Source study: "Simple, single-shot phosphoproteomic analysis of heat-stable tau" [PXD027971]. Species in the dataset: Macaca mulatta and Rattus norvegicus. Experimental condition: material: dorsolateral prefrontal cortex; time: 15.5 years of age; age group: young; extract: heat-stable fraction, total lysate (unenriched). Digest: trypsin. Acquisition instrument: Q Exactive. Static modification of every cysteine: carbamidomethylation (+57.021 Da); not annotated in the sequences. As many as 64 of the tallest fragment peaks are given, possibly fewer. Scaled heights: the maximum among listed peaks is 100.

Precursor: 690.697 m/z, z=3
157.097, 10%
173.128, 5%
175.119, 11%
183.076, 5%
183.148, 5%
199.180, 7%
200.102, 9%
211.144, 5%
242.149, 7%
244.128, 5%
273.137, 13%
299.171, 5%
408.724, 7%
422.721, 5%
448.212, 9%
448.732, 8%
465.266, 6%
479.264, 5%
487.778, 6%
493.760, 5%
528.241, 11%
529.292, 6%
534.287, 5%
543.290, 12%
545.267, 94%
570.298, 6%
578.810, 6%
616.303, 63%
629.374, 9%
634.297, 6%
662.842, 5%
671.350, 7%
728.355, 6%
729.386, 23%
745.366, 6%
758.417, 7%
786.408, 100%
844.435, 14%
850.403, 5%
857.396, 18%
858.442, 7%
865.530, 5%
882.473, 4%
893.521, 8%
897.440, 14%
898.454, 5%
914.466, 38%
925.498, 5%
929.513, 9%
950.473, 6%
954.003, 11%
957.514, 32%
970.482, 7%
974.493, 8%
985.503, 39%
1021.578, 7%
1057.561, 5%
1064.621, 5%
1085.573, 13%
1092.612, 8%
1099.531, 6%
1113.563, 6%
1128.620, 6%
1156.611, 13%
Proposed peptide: VGSSM[+15.9949]RPLLQAQGLAPSGER
ID confidence: very high, 99%
Chemical formula: C86H148N28O29S; Monoisotopic mass: 2069.0688 Da; Cleavages seen: 13 of 19; Neutral mass: 2069.069 Da; Order taken from the database: V1-G2, S4-R6, P7-L8, S17-E19
Assigned peaks: {"175.119": "y1", "448.212": "y4", "545.267": "y5", "273.137": "y5^2+", "616.303": "y6", "729.386": "y7", "786.408": "y8", "914.466": "y9", "985.503": "y10", "1113.563": "y11", "157.097": "b2", "244.128": "b3", "634.297": "b6", "844.435": "b8", "422.721": "b8^2+", "957.514": "b9", "479.264": "b9^2+", "1085.573": "b10", "543.290": "b10^2+", "1156.611": "b11", "578.810": "b11^2+", "671.350": "b13^2+", "528.241": "y5-NH3", "897.440": "y9-NH3", "448.732": "y9-H2O^2+", "893.521": "b9-CH4SO", "1021.578": "b10-CH4SO", "534.287": "b10-H2O^2+", "1092.612": "b11-CH4SO", "570.298": "b11-NH3^2+", "662.842": "b13-NH3^2+", "1128.620": "a11", "183.148": "internal PL-CO", "200.102": "internal QA", "211.144": "internal PL", "242.149": "internal LQ", "299.171": "internal QGL"}